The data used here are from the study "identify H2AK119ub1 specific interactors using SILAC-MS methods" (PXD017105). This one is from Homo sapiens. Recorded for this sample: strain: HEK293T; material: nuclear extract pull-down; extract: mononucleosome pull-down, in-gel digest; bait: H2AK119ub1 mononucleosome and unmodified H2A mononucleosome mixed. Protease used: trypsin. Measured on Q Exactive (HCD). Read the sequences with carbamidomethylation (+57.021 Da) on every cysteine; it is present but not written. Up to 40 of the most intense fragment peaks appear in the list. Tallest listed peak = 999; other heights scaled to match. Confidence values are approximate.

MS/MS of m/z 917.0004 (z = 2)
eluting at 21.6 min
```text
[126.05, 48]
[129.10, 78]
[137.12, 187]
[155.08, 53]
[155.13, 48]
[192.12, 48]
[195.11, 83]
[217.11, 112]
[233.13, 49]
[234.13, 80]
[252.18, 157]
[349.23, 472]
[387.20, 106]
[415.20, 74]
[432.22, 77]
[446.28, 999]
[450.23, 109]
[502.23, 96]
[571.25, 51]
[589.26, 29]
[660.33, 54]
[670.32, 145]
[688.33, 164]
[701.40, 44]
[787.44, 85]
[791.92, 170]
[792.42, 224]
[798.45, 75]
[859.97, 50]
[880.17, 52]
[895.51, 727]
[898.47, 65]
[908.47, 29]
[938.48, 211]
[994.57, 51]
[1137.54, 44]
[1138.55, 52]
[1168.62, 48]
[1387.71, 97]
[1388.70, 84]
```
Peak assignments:
155.13	y1 +K(+8.01)
252.18	y2 +P
349.23	y3 +P
446.28	y4 +P
701.40	y7 +PSA
798.45	y8 +P
895.51	y9 +P
994.57	y10 +V
791.92	y16^2+
859.97	y17^2+ +K(+8.01)
938.48	b9
1387.71	b14
137.12	y1-H2O
234.13	b2-NH3
908.47	precursor-NH3^2+
155.08	PG internal
195.11	PP internal
415.20	PGPY internal
450.23	PPPSA internal
502.23	PGPYS internal
589.26	PGPYSS internal
792.42	y16^2+ 13C
ID: NK(+8.01)PGPYSSVPPPSAPPPK(+8.01), probability 99%
Mods: a heavy SILAC label on K2 and a heavy SILAC label on K18
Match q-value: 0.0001
Observed mass: 1831.986 Da
Residues whose order the peaks leave open: P3-S8, P12-A14